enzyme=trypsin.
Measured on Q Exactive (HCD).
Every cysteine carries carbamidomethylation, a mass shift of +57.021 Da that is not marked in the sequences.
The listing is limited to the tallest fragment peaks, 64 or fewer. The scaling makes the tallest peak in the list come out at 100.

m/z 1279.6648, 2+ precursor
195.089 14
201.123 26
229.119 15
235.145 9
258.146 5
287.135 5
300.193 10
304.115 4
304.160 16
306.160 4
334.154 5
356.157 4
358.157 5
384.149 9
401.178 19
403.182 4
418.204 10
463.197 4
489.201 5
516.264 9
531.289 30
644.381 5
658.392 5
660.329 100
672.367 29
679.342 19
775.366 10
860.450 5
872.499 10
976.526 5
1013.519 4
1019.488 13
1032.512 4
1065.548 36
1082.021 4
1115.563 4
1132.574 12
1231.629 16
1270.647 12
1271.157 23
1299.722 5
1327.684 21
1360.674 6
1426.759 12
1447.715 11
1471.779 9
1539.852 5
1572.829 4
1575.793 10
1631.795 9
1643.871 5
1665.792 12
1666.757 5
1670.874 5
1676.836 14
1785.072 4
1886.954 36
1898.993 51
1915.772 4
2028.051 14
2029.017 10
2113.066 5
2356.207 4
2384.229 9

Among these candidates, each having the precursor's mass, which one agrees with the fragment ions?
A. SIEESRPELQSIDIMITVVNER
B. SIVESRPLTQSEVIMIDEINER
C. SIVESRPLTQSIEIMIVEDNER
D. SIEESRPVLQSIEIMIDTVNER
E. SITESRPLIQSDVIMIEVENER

B

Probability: 0.99
Interpreted peaks: 304.160 = y2; 418.204 = y3; 531.289 = y4; 660.329 = y5; 775.366 = y6; 1019.488 = y8; 1132.574 = y9; 1231.629 = y10; 1360.674 = y11; 1447.715 = y12; 1575.793 = y13; 1676.836 = y14; 1886.954 = y16; 1065.548 = y18++; 201.123 = b2; 300.193 = b3; 516.264 = b5; 672.367 = b6; 1327.684 = b12; 1426.759 = b13; 1539.852 = b14; 1670.874 = b15; 1898.993 = b17; 2028.051 = b18; 2384.229 = b21; 287.135 = y2-NH3; 401.178 = y3-NH3; 1013.519 = y17-NH3++; 2113.066 = y18-NH3; 2356.207 = a21; 1270.647 = precursor-H2O++; 1271.157 = precursor-NH3++; 229.119 = internal-VE; 489.201 = internal-MIDE